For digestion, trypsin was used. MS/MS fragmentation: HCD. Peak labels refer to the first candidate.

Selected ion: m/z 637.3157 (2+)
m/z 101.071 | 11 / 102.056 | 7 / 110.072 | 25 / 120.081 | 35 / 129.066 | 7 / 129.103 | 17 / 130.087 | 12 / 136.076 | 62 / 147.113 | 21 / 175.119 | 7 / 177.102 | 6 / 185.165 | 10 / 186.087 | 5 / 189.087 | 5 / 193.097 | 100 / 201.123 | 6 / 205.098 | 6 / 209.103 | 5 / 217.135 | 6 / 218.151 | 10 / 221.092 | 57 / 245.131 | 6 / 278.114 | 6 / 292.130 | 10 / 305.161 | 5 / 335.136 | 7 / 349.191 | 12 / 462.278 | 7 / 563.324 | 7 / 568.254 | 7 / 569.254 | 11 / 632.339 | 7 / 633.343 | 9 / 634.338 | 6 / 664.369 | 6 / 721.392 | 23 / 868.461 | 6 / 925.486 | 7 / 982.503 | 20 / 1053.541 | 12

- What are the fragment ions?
  101.07 internal AG-CO, 120.08 immonium F, 129.07 internal AG, 129.10 y1-H2O, 130.09 y1-NH3, 136.08 immonium Y, 147.11 y1, 177.10 internal GF-CO, 186.09 internal AGG, 193.10 a2, 201.12 y2-NH3, 205.10 internal GF, 217.14 internal LM-CO, 218.15 y2, 221.09 b2, 245.13 internal LM, 292.13 b3, 349.19 y3, 462.28 y4, 563.32 y5, 664.37 y6, 721.39 y7, 868.46 y8, 925.49 y9, 982.50 y10, 1053.54 y11

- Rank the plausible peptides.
  * GYAGGFGTTLMAK (99%)

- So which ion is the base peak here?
  The peak at m/z 193.097 is assigned to a2, which represents the first 2 residues (GY), charge 1+, minus CO.

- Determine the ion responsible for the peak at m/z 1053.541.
  m/z 1053.541 = y11; the last 11 residues (AGGFGTTLMAK), charge 1+.

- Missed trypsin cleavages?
  None were missed.